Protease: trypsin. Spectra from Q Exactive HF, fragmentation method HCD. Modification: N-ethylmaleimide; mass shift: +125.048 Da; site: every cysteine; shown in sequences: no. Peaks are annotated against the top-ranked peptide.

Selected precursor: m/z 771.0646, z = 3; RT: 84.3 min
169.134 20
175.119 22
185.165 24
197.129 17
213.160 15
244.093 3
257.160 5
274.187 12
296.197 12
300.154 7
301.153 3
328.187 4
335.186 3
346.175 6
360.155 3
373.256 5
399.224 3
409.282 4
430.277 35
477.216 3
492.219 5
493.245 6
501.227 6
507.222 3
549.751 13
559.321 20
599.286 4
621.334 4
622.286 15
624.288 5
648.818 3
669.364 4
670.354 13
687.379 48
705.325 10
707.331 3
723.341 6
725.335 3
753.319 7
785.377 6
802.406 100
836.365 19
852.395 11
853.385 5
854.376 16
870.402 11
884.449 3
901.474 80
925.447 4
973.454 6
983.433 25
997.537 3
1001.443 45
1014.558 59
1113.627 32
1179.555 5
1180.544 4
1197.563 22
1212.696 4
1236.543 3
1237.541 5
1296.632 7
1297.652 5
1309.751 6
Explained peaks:
* 169.134 = int. PV-CO
* 175.119 = y1
* 185.165 = int. VL-CO
* 197.129 = int. PV
* 213.160 = int. VL
* 244.093 = int. DQ
* 257.160 = y2-NH3
* 274.187 = y2
* 296.197 = int. PVV
* 328.187 = int. LVD
* 335.186 = y6-H2O²⁺
* 346.175 = int. PTF
* 373.256 = y3
* 409.282 = int. PVVL
* 430.277 = y4
* 477.216 = b4
* 493.245 = int. PTFF
* 559.321 = y5
* 622.286 = int. PTFFE
* 624.288 = b5
* 669.364 = y6-H2O
* 670.354 = y6-NH3
* 687.379 = y6
* 785.377 = y7-NH3
* 802.406 = y7
* 836.365 = b7-H2O
* 854.376 = b7
* 884.449 = y8-NH3
* 901.474 = y8
* 973.454 = a8
* 983.433 = b8-H2O
* 997.537 = y9-NH3
* 1001.443 = b8
* 1014.558 = y9
* 1113.627 = y10
* 1179.555 = b10-H2O
* 1197.563 = b10
* 1212.696 = y11
* 1296.632 = b11
* 1309.751 = y12
Interpretation: MPTFFETFPVVLVDQEGVVR picked at isotope +1
Confidence: very strong
Calculated monoisotopic mass: 2309.1766 Da
Intensity explained: 85%
Backbone bonds with an ion: 15 of 19
Residues the ladder does not order: M1-F4, E6-T7